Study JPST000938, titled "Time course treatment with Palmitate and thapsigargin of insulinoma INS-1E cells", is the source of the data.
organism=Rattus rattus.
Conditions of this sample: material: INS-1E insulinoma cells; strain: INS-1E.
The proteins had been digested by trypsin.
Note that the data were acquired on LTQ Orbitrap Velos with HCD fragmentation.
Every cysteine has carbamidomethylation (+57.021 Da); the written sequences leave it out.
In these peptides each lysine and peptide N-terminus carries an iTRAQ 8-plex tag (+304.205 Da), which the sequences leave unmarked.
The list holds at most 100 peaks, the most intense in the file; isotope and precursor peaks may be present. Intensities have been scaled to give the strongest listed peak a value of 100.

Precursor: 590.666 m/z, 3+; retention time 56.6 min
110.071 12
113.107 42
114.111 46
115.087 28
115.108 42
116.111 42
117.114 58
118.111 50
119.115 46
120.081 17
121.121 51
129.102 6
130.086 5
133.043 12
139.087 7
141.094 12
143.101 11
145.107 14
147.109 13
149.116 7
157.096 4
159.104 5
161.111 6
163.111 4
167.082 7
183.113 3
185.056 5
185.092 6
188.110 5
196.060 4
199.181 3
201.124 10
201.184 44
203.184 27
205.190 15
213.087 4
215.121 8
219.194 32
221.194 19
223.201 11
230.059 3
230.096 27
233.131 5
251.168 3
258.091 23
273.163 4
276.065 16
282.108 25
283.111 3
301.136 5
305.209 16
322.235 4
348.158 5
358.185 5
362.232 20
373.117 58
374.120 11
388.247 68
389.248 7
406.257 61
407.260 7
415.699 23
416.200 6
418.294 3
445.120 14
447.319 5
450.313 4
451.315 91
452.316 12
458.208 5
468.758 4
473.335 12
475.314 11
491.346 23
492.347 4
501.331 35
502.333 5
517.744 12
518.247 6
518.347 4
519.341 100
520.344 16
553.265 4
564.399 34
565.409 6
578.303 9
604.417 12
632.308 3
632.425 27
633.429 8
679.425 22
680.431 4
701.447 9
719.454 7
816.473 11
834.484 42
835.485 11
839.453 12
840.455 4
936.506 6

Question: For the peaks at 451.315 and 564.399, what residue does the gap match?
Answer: A difference of 113.084 is observed; it matches leucine or isoleucine (L/I), residue mass 113.084.

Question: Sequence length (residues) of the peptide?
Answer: 10 amino acid residues.

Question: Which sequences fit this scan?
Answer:
- TLISDPCDIK, 0.99

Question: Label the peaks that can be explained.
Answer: 113.107: reporter ion; 114.111: reporter ion; 115.108: reporter ion; 116.111: reporter ion; 117.114: reporter ion; 118.111: reporter ion; 119.115: reporter ion; 121.121: reporter ion; 133.043: immonium C(cam); 183.113: IS-H2O internal; 185.092: DP-CO internal; 201.124: IS internal; 213.087: DP internal; 230.096: PC-CO internal; 258.091: PC internal; 276.065: CD internal; 305.209: whole tag; 373.117: DPC internal; 374.120: DPC internal iso1; 406.257: b1; 407.260: b1 iso1; 451.315: y1; 452.316: y1 iso1; 468.758: y5^2; 491.346: a2; 492.347: a2 iso1; 501.331: b2-H2O; 502.333: b2-H2O iso1; 519.341: b2; 520.344: b2 iso1; 564.399: y2; 565.409: y2 iso1; 632.425: b3; 633.429: b3 iso1; 679.425: y3; 680.431: y3 iso1; 701.447: b4-H2O; 719.454: b4; 816.473: b5-H2O; 834.484: b5; 835.485: b5 iso1; 839.453: y4; 840.455: y4 iso1; 936.506: y5

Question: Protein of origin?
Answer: Protein arginine N-methyltransferase 3 (Prmt3, O70467, Rattus norvegicus), residues 408 to 417.

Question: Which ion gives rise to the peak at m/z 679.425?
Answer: That's y3 at m/z 679.425, in other words the last 3 residues (DIK), charge 1+.

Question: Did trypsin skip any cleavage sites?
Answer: Count: 0.

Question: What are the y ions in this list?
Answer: y1, y2, y3, y4 and y5.